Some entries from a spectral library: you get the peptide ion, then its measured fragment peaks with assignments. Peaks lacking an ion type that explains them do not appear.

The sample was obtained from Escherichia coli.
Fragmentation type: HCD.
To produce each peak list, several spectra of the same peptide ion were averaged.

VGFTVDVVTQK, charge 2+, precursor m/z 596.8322
101.072	0.088 [Imm-Q]
120.081	1.000 [Imm-F]
129.103	0.252 [a2+]
130.087	0.077 [y1-NH3+]
147.113	0.134 [y1+]
157.098	0.157 [b2+]
258.146	0.076 [y2-NH3+]
275.172	0.079 [y2+]
288.133	0.047 [internal-GFT-H2O]
304.167	0.051 [b3+]
306.145	0.067 [internal-GFT]
316.151	0.071 [internal-TVD]
376.220	0.339 [y3+]
387.203	0.117 [b4-H2O+]
405.214	0.049 [b4+]
475.289	0.146 [y4+]
574.357	0.120 [y5+]
689.384	0.338 [y6+]
788.452	0.270 [y7+]
889.500	0.289 [y8+]
1036.567	0.052 [y9+]
1093.592	0.160 [y10+]
P(correct): 0.99

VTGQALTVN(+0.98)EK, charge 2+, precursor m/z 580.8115
101.071	0.363 [Imm-Q]
102.055	0.121 [Imm-E]
129.102	0.564 [y1-H2O+]
130.086	0.308 [y1-NH3+]
131.082	0.071 [internal-TG-CO]
141.066	0.076 [internal-TG-H2O]
147.113	0.571 [y1+]
157.134	0.084 [internal-AL-CO]
158.092	0.119 [internal-GQ-CO]
159.077	0.164 [internal-TG]
173.129	1.000 [a2+]
183.113	0.227 [b2-H2O+]
185.128	0.121 [internal-AL]
186.087	0.334 [internal-GQ]
197.129	0.165 [internal-LT-H2O]
200.103	0.089 [internal-QA]
201.124	0.609 [b2+]
215.139	0.118 [internal-LT]
240.134	0.212 [b3-H2O+]
257.125	0.329 [internal-GQA]
258.145	0.399 [b3+]
268.166	0.125 [internal-ALT-H2O]
269.125	0.072 [internal-TGQ-H2O]
276.156	0.599 [y2+]
286.177	0.146 [internal-ALT]
287.135	0.296 [internal-TGQ]
316.150	0.108 [internal-TVN(+0.98)]
358.172	0.205 [internal-TGQA]
373.173	0.099 [y3-H2O+]
391.182	0.748 [y3+]
490.251	0.341 [y4+]
591.299	0.504 [y5+]
704.383	0.288 [y6+]
775.420	0.384 [y7+]
886.456	0.079 [y8-NH3+]
960.501	0.271 [y9+]
1061.550	0.114 [y10+]
P(correct): 0.99

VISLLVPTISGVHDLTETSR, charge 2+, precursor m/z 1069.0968
175.120	0.031 [y1+]
185.166	0.044 [a2+]
213.160	0.072 [b2+]
227.176	0.024 [internal-LL]
282.182	0.069 [b3-H2O+]
300.193	0.080 [b3+]
326.245	0.025 [internal-LLV]
363.200	0.021 [y3+]
385.282	0.050 [a4+]
395.267	0.225 [b4-H2O+]
413.277	0.313 [b4+]
427.293	0.058 [internal-ISLL]
498.367	0.058 [a5+]
508.352	0.065 [b5-H2O+]
526.362	0.201 [b5+]
607.419	0.032 [b6-H2O+]
625.430	0.051 [b6+]
706.374	0.074 [y6+]
747.883	0.019 [y14-H2O++]
756.888	0.222 [y14++]
806.422	0.057 [y15++]
821.402	0.028 [y7+]
958.461	0.054 [y8+]
1114.552	0.051 [y10+]
1201.584	0.113 [y11+]
1314.664	0.026 [y12+]
1415.713	0.031 [y13+]
1494.760	0.041 [y14-H2O+]
1495.752	0.047 [y14-NH3+]
1512.773	1.000 [y14+]
1611.838	0.125 [y15+]
1724.920	0.038 [y16+]
P(correct): 0.99